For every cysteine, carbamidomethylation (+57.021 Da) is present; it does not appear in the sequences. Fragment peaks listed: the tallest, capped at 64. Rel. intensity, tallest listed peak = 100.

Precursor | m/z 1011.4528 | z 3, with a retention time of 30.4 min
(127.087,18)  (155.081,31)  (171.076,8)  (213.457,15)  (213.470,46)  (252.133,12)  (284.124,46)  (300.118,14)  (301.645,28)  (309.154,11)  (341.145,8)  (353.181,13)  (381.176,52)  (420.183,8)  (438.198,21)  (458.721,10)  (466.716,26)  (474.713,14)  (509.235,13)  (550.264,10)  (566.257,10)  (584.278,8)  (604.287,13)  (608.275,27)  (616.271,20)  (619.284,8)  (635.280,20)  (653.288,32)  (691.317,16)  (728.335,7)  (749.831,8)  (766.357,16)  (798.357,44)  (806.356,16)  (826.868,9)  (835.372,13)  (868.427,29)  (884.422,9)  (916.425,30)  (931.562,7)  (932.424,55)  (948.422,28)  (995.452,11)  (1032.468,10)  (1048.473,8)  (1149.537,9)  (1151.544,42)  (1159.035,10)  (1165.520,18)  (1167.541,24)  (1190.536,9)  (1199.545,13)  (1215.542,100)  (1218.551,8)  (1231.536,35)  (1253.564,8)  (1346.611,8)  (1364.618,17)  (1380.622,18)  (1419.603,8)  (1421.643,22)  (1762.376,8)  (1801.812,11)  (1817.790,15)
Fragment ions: y6 604.287; y7 +S 691.317; y9 +GS 835.372; y10 +P 932.424; y10++ 466.716; y13 +P(ox)GE 1231.536; y13++ 616.271; y17++ 806.356; y25++ 1190.536; b2 +GP 155.081; b3 +P 252.133; b4 +G 309.154; b6 +P(ox)S 509.235; b7 +G 566.257; b8 +S 653.288; b12 1032.468; b15 +GFQ 1364.618; b16 +G 1421.643; b20 1801.812; y10-CH4SO 868.427; y13-CH4SO 1167.541; y27-H2O++ 1253.564; b8-H2O 635.280; b14-H2O 1218.551; b15-H2O 1346.611; a2 127.087; internal-PGE 284.124; internal-GEP(ox) 300.118; internal-GEPG 341.145; internal-PPGE 381.176; internal-PGPQGF 584.278
Likeliest peptide: GPPGP(ox)SGSPGPQGFQGPPGEP(ox)GEPGSSGAM(ox)GPR (confidence 20%) / GPPGP(ox)SGSPGPQGFQGPP(ox)GEPGEPGSSGAM(ox)GPR (confidence 5%)
Precursor neutral mass: 3031.337 Da

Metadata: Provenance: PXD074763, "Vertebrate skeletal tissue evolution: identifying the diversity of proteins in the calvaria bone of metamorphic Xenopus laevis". The sample was sourced from Xenopus laevis. Experimental condition: material: calvaria bone (frontoparietal); time: stage NF60 (metamorphic tadpole). The enzyme used for digestion was trypsin. The instrument in this experiment was Q Exactive HF-X; ions were fragmented by HCD.